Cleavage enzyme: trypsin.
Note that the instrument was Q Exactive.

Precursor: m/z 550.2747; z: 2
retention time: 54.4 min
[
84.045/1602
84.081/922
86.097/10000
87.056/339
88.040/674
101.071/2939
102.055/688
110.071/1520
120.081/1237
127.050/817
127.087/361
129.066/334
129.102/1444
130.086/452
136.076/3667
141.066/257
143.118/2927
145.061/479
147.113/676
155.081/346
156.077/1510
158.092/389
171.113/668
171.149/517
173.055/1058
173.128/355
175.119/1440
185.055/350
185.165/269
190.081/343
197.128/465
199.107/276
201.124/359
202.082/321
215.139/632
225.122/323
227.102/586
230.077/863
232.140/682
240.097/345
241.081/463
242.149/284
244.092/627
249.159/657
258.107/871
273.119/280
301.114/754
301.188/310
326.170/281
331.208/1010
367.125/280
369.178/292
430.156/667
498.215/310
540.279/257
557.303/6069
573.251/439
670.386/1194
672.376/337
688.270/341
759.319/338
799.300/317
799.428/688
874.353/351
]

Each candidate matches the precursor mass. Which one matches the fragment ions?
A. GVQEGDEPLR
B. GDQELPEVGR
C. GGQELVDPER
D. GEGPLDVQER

B, that is, GDQELPEVGR. b and y ions matched: 1 for A, 9 for B, 1 for C and 2 for D.

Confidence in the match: 99%
Ions assigned: 84.045 is E-H2O immonium | 86.097 is L/I immonium | 88.040 is D immonium | 101.071 is Q immonium | 102.055 is E immonium | 145.061 is a2 | 158.092 is y1-NH3 | 173.055 is b2 | 175.119 is y1 | 199.107 is internal PE-CO | 227.102 is internal PE | 232.140 is y2 | 240.097 is internal QE-H2O | 244.092 is internal DQ | 258.107 is internal QE | 273.119 is a3 | 301.114 is b3 | 326.170 is internal PEV | 331.208 is y3 | 430.156 is b4 | 540.279 is y5-NH3 | 557.303 is y5 | 670.386 is y6 | 799.428 is y7